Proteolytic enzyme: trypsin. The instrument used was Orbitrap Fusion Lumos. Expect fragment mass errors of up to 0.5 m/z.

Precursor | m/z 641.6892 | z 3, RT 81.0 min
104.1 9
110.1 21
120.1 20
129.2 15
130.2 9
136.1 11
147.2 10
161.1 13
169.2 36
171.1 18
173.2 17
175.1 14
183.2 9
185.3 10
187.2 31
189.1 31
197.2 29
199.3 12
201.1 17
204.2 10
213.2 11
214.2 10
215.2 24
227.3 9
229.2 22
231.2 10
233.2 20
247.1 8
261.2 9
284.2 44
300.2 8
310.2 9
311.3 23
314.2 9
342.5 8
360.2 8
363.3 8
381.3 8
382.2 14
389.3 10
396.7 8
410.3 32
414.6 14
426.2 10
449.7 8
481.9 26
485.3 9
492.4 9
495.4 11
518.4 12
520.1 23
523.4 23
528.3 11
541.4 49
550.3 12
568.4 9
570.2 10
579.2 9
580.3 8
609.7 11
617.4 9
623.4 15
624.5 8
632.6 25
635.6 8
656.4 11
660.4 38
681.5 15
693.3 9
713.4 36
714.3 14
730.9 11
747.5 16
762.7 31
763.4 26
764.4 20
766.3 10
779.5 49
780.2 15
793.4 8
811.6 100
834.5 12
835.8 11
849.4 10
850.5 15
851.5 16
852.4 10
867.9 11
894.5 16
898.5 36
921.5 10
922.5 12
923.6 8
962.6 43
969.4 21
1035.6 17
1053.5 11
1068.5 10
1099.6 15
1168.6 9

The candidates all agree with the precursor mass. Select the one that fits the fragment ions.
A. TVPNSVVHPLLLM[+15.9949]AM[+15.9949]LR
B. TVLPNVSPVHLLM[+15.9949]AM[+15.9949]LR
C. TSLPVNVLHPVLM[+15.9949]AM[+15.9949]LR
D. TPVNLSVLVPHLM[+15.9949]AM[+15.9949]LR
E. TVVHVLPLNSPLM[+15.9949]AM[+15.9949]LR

Candidate C: TSLPVNVLHPVLM[+15.9949]AM[+15.9949]LR.

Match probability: 99%
Identified fragments:
175.1 → y1+
766.3 → y6+
962.6 → y8+
1099.6 → y9+
550.3 → y9++
656.4 → y11++
713.4 → y12++
762.7 → y13++
811.6 → y14++
541.4 → y14+++
867.9 → y15++
189.1 → b2+
171.1 → b2-H2O+
284.2 → b3-H2O+
693.3 → b7-H2O+
161.1 → a2+
110.1 → immonium H